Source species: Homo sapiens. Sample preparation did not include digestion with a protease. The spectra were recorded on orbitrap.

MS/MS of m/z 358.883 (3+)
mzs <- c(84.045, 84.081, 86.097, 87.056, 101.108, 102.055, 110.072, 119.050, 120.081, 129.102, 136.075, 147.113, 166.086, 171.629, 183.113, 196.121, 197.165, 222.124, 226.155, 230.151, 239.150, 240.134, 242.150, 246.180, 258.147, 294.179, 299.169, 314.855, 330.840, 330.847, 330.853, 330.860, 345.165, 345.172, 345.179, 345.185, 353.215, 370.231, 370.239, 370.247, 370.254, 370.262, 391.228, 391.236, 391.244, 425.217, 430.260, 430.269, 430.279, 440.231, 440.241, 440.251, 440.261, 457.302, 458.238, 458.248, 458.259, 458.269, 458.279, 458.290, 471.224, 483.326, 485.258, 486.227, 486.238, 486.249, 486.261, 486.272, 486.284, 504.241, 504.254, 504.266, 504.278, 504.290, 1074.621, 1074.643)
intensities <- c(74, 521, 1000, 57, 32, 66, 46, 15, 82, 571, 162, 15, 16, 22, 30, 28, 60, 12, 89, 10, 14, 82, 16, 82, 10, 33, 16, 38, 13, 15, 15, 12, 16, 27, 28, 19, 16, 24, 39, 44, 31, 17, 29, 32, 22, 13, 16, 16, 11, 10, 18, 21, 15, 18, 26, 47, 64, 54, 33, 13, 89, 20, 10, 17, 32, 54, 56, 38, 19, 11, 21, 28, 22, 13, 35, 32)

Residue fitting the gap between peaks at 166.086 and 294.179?
The distance between the peaks is 128.093, which fits the residue mass of lysine (K), 128.095.

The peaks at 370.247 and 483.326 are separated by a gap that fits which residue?
gap=113.079; residue=leucine or isoleucine (L/I); residue mass=113.084

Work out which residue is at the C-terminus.
F = phenylalanine.

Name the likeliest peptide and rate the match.
1) KQILSNPKF 0.99

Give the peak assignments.
- y1, 166.086
- y2, 294.179
- y3, 391.236
- y3^2, 196.121
- b3, 370.247
- b4, 483.326
- b2-18, 239.150
- b2-17, 240.134
- b2-18^2, 120.081
- b3-17, 353.215
- a1, 101.108
- immonium Q-17, 84.045
- immonium K-17, 84.081
- immonium L/I, 86.097
- immonium N, 87.056

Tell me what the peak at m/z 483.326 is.
For m/z 483.326, the assignment is b4: the first 4 residues (KQIL), charge 1+.